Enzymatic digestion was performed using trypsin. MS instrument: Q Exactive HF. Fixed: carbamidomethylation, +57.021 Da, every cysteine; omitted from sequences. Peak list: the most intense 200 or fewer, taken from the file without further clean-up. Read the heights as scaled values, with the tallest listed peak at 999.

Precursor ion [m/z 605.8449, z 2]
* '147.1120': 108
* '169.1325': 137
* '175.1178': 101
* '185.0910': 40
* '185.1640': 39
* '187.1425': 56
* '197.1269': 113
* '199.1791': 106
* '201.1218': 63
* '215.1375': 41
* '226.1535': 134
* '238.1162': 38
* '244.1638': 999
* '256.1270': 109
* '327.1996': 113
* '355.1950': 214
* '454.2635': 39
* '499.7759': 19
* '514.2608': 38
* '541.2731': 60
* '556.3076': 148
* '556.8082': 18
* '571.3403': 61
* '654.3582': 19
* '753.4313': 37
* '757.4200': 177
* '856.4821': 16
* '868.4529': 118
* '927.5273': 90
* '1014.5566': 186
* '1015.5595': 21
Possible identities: {"VPSAVWIVDPK": 0.99}
PTMs: none
Calculated mass: 1209.6758 Da
Explained intensity: 84%
Bond coverage: 9 of 10
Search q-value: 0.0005
Measured neutral mass: 1209.675 Da
Order taken from the database: V8-D9
Annotation: 147.1120 y(1), 169.1325 a(2), 185.0910 int. PS, 197.1269 b(2), 226.1535 y(2)-H2O, 238.1162 int. PSA-H2O, 244.1638 y(2), 256.1270 int. PSA, 327.1996 a(4), 355.1950 b(4), 454.2635 b(5), 514.2608 int. WIVD, 541.2731 int. PSAVW, 556.3076 y(10)++, 556.8082 y(10)++ 13C, 571.3403 y(5), 654.3582 int. PSAVWI, 753.4313 b(7), 757.4200 y(6), 856.4821 y(7), 927.5273 y(8), 1014.5566 y(9), 1015.5595 y(9) 13C